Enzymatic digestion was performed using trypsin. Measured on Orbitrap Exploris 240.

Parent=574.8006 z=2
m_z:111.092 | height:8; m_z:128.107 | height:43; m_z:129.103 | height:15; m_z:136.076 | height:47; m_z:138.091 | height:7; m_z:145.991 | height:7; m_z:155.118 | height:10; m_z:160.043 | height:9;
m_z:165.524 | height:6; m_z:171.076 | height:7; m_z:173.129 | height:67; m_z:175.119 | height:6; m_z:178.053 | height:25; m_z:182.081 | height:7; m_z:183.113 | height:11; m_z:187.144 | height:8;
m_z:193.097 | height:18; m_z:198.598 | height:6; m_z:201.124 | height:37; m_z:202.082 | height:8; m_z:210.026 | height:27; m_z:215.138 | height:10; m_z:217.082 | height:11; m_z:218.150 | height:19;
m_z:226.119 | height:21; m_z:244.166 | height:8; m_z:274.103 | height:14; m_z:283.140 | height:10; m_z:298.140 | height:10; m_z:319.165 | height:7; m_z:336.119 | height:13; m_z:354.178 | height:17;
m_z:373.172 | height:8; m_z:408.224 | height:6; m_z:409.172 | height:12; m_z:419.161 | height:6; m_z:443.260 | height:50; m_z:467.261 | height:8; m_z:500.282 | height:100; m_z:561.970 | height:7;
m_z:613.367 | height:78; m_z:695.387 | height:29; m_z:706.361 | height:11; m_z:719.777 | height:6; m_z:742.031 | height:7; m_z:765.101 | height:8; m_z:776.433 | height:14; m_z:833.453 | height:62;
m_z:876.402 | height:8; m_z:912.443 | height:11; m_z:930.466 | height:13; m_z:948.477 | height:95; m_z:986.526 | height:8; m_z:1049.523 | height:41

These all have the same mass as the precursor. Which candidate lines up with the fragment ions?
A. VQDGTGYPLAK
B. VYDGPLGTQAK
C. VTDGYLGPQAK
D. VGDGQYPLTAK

VTDGYLGPQAK (C). Tally of matched b and y ions: 2 for A, 2 for B, 10 for C and 2 for D.

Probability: 99%
Interpreted peaks: 129.103 = y(1)-H2O, 136.076 = imm Y, 173.129 = a(2), 183.113 = b(2)-H2O, 201.124 = b(2), 217.082 = int. TD, 218.150 = y(2), 226.119 = int. PQ, 274.103 = int. TDG, 283.140 = int. GPQ, 298.140 = b(3)-H2O, 336.119 = int. DGY, 354.178 = int. GPQA, 373.172 = b(4), 443.260 = y(4), 500.282 = y(5), 613.367 = y(6), 776.433 = y(7), 833.453 = y(8), 930.466 = y(9)-H2O, 948.477 = y(9), 1049.523 = y(10)